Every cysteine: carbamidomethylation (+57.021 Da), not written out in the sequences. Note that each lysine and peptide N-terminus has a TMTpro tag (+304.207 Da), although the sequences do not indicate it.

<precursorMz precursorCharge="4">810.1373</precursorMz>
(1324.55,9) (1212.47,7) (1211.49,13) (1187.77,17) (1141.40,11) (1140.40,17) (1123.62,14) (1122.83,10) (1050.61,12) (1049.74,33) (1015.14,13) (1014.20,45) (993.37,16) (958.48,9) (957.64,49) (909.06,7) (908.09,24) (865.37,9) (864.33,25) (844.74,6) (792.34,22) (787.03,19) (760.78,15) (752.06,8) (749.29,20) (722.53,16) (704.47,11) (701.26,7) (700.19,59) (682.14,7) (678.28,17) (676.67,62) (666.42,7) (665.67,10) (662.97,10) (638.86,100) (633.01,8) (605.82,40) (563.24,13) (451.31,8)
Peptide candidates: {"LHACTEEGQLENQVIAFEWDEMQR": 0.90}
Theoretical neutral mass: 3236.5191 Da; Mass error: +0.3 ppm; Explained intensity: 45%; Bonds covered: 11 of 23; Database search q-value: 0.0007; Source protein: Sorting nexin-27 (SNX27, Q96L92); Protein positions: 453-476; Organism: Homo sapiens
Marked peaks:
y4	563.24
y5	678.28
y6	864.33
y7	993.37
y8	1140.40
y9	1211.49
y10	1324.55
y10++	662.97
b9++	665.67
b10++	722.53
b11++	787.03
b13++	908.09
b14++	957.64
b15++	1014.20
b16++	1049.74
b18++	1187.77
y6 13C	865.37
y8 13C	1141.40
y9 13C	1212.47

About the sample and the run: The sample was prepared from Homo sapiens. Conditions of this sample: material: retina (macular punch inferior to fovea); mixed in multiplex: post-mortem interval 12 h and 18 h, 7 donors; fraction: high pH fraction 21% acetonitrile. The sample was digested using trypsin. Fragmentation was carried out by CID, with Orbitrap Eclipse as the instrument. Fragments were measured at unit resolution, so match them within 0.5 m/z.